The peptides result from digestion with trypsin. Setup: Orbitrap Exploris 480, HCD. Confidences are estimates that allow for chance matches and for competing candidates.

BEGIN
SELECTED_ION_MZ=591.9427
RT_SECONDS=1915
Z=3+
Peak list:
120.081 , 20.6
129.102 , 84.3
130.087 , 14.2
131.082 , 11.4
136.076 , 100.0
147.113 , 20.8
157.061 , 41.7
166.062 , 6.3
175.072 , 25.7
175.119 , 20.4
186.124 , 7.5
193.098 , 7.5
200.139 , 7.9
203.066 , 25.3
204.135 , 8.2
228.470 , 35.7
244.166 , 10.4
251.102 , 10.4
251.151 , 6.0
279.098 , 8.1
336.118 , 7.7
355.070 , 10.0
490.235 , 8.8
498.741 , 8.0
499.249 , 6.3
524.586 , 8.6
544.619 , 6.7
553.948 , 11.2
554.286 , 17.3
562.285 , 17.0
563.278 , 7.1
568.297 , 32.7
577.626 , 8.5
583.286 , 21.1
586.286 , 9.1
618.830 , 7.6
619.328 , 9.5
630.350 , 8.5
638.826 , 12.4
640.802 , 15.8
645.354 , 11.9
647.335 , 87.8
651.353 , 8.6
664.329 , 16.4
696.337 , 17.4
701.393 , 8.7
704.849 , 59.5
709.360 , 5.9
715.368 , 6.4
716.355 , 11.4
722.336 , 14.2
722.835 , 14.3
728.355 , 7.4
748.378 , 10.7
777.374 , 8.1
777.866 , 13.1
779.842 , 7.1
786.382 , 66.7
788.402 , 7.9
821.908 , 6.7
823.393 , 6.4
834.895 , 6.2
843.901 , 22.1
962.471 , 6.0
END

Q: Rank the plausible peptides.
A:
  SDYDGIGSRGDRSGFGK - 0.99

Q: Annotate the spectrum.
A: y1 at 147.113 | y2 at 204.135 | y6 at 651.353 | y8 at 823.393 | y11 2+ at 562.285 | y12 2+ at 618.830 | y13 2+ at 647.335 | y14 2+ at 704.849 | y15 2+ at 786.382 | y15 3+ at 524.586 | y16 2+ at 843.901 | b2 at 203.066 | y1-H2O at 129.102 | y1-NH3 at 130.087 | y2-H2O at 186.124 | y7-H2O at 748.378 | y9-NH3 at 962.471 | y13-NH3 2+ at 638.826 | y14-NH3 2+ at 696.337 | y15-H2O 2+ at 777.374 | y15-NH3 2+ at 777.866 | y16-H2O 2+ at 834.895 | a2 at 175.072 | internal DY-CO at 251.102 | internal DY at 279.098 | internal YDG at 336.118 | F immonium at 120.081 | Y immonium at 136.076 | y12 2+ iso1 at 619.328